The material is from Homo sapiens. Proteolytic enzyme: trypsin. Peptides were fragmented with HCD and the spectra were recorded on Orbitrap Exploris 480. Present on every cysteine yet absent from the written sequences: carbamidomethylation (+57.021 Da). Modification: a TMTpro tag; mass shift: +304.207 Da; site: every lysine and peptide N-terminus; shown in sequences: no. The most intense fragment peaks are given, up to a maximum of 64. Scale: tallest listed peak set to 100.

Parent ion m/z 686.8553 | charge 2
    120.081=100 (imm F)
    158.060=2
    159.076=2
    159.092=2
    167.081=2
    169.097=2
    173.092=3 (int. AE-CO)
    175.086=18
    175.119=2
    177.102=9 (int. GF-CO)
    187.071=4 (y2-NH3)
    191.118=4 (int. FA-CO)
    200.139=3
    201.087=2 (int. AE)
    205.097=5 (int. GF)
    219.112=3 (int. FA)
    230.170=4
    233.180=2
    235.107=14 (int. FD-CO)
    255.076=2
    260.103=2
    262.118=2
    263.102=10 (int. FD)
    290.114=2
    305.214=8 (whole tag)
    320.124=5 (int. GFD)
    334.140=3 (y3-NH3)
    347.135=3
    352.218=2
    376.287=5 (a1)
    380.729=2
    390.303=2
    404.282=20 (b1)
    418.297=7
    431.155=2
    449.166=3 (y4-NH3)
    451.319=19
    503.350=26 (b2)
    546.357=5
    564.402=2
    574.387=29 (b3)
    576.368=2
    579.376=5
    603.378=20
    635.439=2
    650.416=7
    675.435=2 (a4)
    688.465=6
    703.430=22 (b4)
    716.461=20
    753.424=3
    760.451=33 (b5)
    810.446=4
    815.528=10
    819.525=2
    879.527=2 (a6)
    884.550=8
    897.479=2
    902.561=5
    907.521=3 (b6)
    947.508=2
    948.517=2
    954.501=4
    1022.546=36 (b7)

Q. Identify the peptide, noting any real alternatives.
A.
1. VVAEGFDFAN [0.99]

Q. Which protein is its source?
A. Serum paraoxonase/arylesterase 1 (PON1, P27169), residues 215 to 224.

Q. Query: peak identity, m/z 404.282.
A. m/z 404.282 is assigned as b1, that is, the first residue (V), charge 1+.

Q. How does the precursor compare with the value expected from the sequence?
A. Calculated m/z 686.8570 implies an error of -2.5 ppm.